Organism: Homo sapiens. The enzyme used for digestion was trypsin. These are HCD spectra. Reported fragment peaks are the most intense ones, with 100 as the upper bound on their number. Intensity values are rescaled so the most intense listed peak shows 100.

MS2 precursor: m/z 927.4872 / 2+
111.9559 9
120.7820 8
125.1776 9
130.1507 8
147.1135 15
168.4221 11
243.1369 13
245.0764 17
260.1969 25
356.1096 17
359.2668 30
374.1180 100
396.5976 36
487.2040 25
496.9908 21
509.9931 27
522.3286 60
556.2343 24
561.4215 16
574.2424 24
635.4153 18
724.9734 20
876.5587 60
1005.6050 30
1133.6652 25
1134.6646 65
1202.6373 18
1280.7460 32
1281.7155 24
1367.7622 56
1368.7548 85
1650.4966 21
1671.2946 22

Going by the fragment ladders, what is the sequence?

From precursor m/z 927.4872 and charge 2+, the neutral mass comes to 1852.960 Da.

y series read C-terminus first; origin at water plus a proton (19.018):
y1 147.1135: +128.0957 = K
y2 260.1969: +113.0834 = L/I
y3 359.2668: +99.0699 = V
y4 522.3286: +163.0618 = Y
y5 635.4153: +113.0867 = L/I
y 876.5587: +241.1434 = perhaps L/I + Q (order unknown)
y 1005.6050: +129.0463 = E
y 1133.6652: +128.0602 = Q
y 1280.7460: +147.0808 = F
y 1367.7622: +87.0162 = S
Interval from the last y ion to the full peptide (MH+): 486.20 = an unread stretch

The b series is read from the N-terminus and starts from a proton (1.007):
b2 245.0764: +244.0691 = perhaps D + E, or M(+15.99) + P (order unknown)
b3 374.1180: +129.0416 = E
b4 487.2040: +113.0860 = L/I
b5 574.2424: +87.0384 = S

Reading, N- to C-terminus: (244.0691 Da)ELSFQE(241.1434 Da)LYVLK (unresolved stretches are given as masses). Leu and Ile weigh the same, so both are written L.

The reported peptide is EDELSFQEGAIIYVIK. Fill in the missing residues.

244.0691: ED, 244.070 by calculation
241.1434: GAI, 241.143 by calculation
The peptide's calculated mass is 1852.946 Da.

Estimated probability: 99%
Labelled peaks: 374.1180 [b(3)] | 1368.7548 [y(12) M+1] | 522.3286 [y(4)] | 876.5587 [y(8)] | 1367.7622 [y(12)] | 1280.7460 [y(11)] | 359.2668 [y(3)] | 1005.6050 [y(9)] | 260.1969 [y(2)] | 487.2040 [b(4)] | 1133.6652 [y(10)] | 574.2424 [b(5)] | 556.2343 [b(5)-H2O] | 635.4153 [y(5)] | 356.1096 [b(3)-H2O] | 245.0764 [b(2)] | 147.1135 [y(1)] | 243.1369 [internal-EL]